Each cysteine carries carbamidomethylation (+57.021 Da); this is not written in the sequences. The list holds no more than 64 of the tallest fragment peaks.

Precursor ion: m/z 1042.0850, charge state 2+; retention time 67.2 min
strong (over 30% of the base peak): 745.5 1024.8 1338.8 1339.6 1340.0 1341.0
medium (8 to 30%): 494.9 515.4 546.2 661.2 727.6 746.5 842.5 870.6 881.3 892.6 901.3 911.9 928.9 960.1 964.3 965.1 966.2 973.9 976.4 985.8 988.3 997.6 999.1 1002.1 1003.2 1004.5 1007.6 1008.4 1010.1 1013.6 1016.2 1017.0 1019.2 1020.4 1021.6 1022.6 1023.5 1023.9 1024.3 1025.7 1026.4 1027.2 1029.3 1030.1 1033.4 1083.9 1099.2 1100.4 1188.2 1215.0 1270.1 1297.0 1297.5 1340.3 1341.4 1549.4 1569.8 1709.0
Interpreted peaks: 515.4 is y4, 870.6 is y7, 1338.8 is y12, 985.8 is y18(2+), 745.5 is b7, 842.5 is b8, 1023.5 is y9-H2O, 746.5 is b7+i, 1339.6 is y12+i
Call: IAVFSQVPAENGELIQVLR
Estimated probability: 90%
Could also be: nothing close
Mods: none; Elemental formula: C94H155N25O28; Monoisotopic mass: 2082.1473 Da; Precursor mass error: +3.9 ppm; Matched intensity: 29%; Cleavages seen: 5 of 18; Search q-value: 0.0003; Measured neutral mass: 2082.155 Da

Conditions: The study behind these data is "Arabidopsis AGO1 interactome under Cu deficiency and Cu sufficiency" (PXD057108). The sample was obtained from Arabidopsis thaliana. Experimental condition: strain: Col-0; material: seedlings; time: 12 days growth; extract: Strep-Tactin affinity purification of TST-AGO1 complexes. The proteins were cleaved with trypsin. Peptides were fragmented with CID and the spectra were recorded on Orbitrap Fusion. Fragments were measured at unit resolution, so match them within 0.5 m/z.